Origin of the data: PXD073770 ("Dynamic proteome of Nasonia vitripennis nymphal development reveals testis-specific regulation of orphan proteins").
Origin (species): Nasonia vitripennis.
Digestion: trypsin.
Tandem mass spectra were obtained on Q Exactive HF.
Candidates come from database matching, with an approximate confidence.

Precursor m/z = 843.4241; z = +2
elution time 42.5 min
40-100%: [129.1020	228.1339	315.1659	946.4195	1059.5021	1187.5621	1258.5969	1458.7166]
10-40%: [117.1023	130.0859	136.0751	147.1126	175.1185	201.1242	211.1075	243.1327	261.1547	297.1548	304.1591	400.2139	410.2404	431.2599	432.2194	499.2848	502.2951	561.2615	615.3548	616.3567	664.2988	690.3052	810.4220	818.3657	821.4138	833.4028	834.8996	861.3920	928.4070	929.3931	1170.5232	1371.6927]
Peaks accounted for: [(175.12, "y1"), (304.16, "y2"), (432.22, "y3"), (561.26, "y4"), (690.31, "y5"), (818.37, "y6"), (946.42, "y7"), (1059.50, "y8"), (1187.56, "y9"), (1258.60, "y10"), (1371.69, "y11"), (1458.72, "y12"), (228.13, "b2"), (315.17, "b3"), (499.28, "b5"), (928.41, "y7-H2O"), (929.39, "y7-NH3"), (211.11, "b2-NH3"), (297.15, "b3-H2O"), (410.24, "b4-H2O"), (201.12, "SL internal")]
Match: VQSLAQIQQEEQER (confident, 99%)
Chemical formula: C69H116N22O27; Calculated mass: 1684.8380 Da; Error: -2.6 ppm; Explained intensity: 69%; Bonds covered: 12 of 13